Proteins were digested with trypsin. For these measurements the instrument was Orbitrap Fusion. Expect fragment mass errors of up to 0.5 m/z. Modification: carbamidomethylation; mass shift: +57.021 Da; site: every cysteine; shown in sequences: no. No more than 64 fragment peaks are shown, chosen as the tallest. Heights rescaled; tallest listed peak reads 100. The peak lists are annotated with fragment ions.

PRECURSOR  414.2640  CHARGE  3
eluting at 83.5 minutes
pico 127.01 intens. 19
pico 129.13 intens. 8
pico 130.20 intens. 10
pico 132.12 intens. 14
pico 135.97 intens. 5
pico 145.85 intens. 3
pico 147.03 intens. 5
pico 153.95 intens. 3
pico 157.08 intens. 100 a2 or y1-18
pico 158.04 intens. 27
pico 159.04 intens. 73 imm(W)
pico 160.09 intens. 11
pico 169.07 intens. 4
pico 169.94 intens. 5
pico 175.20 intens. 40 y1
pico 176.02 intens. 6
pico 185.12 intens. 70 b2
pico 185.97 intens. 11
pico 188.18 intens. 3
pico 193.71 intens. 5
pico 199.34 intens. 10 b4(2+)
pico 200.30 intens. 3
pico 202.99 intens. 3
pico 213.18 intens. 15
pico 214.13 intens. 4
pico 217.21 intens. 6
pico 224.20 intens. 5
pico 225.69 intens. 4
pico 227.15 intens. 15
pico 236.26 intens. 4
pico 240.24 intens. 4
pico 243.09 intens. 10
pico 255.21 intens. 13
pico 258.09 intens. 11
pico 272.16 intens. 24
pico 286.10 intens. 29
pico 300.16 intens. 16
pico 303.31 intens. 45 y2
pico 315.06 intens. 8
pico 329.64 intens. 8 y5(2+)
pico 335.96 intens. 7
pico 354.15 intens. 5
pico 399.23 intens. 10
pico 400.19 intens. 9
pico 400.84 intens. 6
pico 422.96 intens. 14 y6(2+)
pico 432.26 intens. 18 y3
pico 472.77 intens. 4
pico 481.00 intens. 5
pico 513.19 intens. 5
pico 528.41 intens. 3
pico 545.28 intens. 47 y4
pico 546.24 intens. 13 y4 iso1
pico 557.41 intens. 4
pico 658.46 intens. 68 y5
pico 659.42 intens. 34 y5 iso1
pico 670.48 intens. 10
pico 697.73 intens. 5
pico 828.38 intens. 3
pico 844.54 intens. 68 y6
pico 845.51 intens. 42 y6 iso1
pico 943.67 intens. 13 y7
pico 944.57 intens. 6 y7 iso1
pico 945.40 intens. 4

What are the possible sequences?
ALLVWLLEKR
Conf.: 0.99